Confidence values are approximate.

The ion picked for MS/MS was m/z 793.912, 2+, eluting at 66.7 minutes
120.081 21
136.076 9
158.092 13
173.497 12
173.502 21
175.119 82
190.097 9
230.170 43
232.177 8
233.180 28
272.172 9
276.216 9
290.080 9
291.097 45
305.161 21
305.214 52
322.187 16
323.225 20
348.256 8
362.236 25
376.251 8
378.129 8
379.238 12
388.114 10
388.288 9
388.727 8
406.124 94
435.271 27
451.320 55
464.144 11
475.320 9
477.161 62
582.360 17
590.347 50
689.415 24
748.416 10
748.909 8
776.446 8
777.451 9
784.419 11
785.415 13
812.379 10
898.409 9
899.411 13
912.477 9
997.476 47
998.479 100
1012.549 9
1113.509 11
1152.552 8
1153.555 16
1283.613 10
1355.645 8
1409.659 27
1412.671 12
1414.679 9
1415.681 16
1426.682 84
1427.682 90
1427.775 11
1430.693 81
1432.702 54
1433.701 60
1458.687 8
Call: (tmtpro)-GLDVSSC(cam)EIFR [confident]
Cleavages seen: 8 of 10
Residues whose order the peaks leave open: S6-E8
Assigned peaks: {"175.119": "y(1)", "305.214": "whole tag", "590.347": "b(3)", "997.476": "y(8)", "435.271": "y(3)", "362.236": "b(1)", "689.415": "b(4)", "305.161": "y(2)-17", "120.081": "immonium F", "322.187": "y(2)", "158.092": "y(1)-17", "464.144": "internal SSC(cam)E", "898.409": "y(7)", "475.320": "b(2)", "776.446": "b(5)", "1152.552": "b(8)"}

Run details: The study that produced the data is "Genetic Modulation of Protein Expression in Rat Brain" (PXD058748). The specimen is from Rattus norvegicus. Sample conditions: material: whole brain. Protein cleavage by trypsin. The measurements used Orbitrap Fusion as the mass spectrometer and HCD for fragmentation.